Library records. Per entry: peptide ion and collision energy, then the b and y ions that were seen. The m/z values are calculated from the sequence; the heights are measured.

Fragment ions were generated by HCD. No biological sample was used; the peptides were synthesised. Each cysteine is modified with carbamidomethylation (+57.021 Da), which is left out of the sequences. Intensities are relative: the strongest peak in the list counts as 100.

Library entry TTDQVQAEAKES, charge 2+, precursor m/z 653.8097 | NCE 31
[203.103,100] [b2] [762.363,92] [y7] [1104.517,79] [y10] [634.304,76] [y6]
[434.225,67] [y4] [446.188,67] [b4] [861.431,62] [y8] [363.187,59] [y3]
[545.257,53] [b5] [563.267,38] [y5] [744.352,37] [b7] [318.130,21] [b3]
[601.288,21] [b11 2+] [989.490,21] [y9] [944.432,14] [b9] [235.092,12] [y2]
[673.315,8] [b6] [106.050,6] [y1]

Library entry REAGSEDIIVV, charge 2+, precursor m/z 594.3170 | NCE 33
[858.395,100] [b8] [745.311,95] [b7] [971.479,67] [b9] [217.155,21] [y2]
[373.159,6] [b7 2+] [630.284,4] [b6] [1070.548,4] [b10] [118.086,3] [y1]
[429.701,3] [b8 2+] [501.242,2] [b5]

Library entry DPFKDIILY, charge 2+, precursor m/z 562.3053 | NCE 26
[829.445,100] [b7] [182.081,55] [y1] [942.529,50] [b8] [295.165,40] [y2]
[716.361,24] [b6] [471.768,9] [b8 2+] [415.226,8] [b7 2+] [488.250,3] [b4]
[504.792,3] [y8 2+] [603.277,3] [b5] [911.524,3] [y7] [213.087,2] [b2]
[360.155,2] [b3] [764.455,2] [y6]

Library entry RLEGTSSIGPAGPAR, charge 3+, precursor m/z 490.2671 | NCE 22
[568.320,100] [y6] [625.342,96] [y7] [284.664,91] [y6 2+] [313.174,72] [y7 2+]
[731.368,72] [b7] [844.452,55] [b8] [901.474,44] [b9] [400.230,31] [y4]
[471.267,22] [y5] [451.241,21] [b9 2+] [343.209,11] [y3] [644.336,9] [b6]
[369.716,7] [y8 2+] [366.188,6] [b7 2+] [422.730,5] [b8 2+] [557.304,5] [b5]
[738.426,5] [y8] [499.767,4] [b10 2+] [535.285,4] [b11 2+] [563.796,3] [b12 2+]
[535.783,2] [y12 2+]